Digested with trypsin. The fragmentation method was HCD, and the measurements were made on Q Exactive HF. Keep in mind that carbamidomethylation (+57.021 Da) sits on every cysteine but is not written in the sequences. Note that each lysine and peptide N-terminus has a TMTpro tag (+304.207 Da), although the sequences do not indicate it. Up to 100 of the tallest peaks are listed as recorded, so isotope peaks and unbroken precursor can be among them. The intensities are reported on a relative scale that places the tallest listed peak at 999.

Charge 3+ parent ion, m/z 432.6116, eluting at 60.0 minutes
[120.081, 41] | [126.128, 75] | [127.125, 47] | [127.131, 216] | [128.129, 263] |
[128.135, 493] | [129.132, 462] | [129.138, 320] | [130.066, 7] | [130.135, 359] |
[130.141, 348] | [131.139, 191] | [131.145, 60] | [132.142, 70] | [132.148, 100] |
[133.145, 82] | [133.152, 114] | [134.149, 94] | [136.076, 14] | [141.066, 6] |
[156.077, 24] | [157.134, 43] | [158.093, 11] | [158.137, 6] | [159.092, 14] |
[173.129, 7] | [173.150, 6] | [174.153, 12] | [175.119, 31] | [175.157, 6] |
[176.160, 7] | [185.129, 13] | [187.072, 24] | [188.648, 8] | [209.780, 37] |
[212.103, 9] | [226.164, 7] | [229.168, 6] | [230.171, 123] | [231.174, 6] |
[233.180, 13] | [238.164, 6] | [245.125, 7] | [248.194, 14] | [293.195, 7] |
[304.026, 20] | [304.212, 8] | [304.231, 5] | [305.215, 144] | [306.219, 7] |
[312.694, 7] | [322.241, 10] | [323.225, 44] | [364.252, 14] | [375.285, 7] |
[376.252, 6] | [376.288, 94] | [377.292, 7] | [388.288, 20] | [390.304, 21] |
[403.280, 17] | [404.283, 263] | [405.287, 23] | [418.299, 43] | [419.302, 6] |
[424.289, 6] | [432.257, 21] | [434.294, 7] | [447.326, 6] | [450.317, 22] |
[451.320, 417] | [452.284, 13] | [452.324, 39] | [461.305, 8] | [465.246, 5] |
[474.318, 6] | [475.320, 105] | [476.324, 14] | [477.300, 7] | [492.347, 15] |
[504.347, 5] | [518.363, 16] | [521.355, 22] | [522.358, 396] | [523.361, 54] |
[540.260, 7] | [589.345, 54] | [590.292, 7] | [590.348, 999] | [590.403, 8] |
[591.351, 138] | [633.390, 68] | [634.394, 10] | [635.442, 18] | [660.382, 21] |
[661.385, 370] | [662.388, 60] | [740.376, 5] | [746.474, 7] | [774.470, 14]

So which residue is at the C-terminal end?
Lysine, i.e. K.

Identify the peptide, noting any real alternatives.
  VADALAK (confidence 0.99)

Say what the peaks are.
126.128 tag reporter; 127.125 tag reporter; 127.131 tag reporter; 128.129 tag reporter; 128.135 tag reporter; 129.132 tag reporter; 129.138 tag reporter; 130.135 tag reporter; 130.141 tag reporter; 131.139 tag reporter; 131.145 tag reporter; 132.142 tag reporter; 132.148 tag reporter; 133.145 tag reporter; 133.152 tag reporter; 134.149 tag reporter; 157.134 AL-CO internal; 158.137 AL-CO internal M+1; 185.129 AL internal; 187.072 AD internal; 226.164 y1(2+); 305.215 whole tag; 306.219 whole tag M+1; 376.288 a1; 377.292 a1 M+1; 404.283 b1; 405.287 b1 M+1; 434.294 y1-NH3; 447.326 a2; 451.320 y1; 452.324 y1 M+1; 475.320 b2; 476.324 b2 M+1; 504.347 y2-H2O; 522.358 y2; 523.361 y2 M+1; 590.348 b3; 591.351 b3 M+1; 633.390 a4; 634.394 a4 M+1; 635.442 y3; 661.385 b4; 662.388 b4 M+1; 746.474 a5; 774.470 b5

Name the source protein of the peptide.
Hemoglobin subunit alpha-1/2 (Hba1, P01946), residues 63 to 69; the same sequence is also encoded elsewhere (other genes: 4).

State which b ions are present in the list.
b1, b2, b3, b4 and b5.

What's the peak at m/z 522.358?
The signal at m/z 522.358 corresponds to y2, namely the last 2 residues (AK), charge 1+.